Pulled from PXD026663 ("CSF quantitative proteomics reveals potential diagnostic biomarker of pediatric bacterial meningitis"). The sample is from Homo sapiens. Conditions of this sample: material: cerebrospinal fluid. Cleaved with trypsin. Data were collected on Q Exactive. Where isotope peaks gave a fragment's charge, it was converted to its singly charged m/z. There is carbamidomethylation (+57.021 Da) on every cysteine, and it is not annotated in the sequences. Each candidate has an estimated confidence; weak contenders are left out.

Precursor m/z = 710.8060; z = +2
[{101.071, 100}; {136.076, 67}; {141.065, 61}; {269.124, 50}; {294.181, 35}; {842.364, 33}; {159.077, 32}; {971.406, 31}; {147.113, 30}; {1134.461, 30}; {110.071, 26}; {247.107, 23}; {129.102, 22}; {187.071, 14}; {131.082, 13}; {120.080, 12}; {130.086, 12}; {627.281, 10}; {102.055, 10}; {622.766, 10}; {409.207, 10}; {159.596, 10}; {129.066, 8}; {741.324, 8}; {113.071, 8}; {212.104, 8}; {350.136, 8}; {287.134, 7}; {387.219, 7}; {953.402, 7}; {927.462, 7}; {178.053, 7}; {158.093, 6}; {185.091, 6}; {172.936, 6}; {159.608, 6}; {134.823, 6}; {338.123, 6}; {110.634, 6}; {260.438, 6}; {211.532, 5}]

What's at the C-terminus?
Lysine (K).

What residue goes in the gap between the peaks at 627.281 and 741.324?
Gap 114.043: asparagine (N), residue mass 114.043.

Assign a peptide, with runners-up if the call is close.
1. GTQYETNSMDFK (prob. 0.99)

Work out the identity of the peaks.
101.071 (imm. Q); 136.076 (imm. Y); 141.065 (b2-H2O); 269.124 (b3-H2O); 294.181 (y2); 842.364 (y7); 159.077 (b2); 971.406 (y8); 147.113 (y1); 1134.461 (y9); 129.102 (y1-H2O); 131.082 (a2); 120.080 (imm. F); 130.086 (y1-NH3); 627.281 (y5); 102.055 (imm. E); 622.766 (y10-H2O(2+)); 409.207 (y3); 741.324 (y6); 287.134 (b3); 953.402 (y8-H2O)

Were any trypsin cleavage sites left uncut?
Count: 0.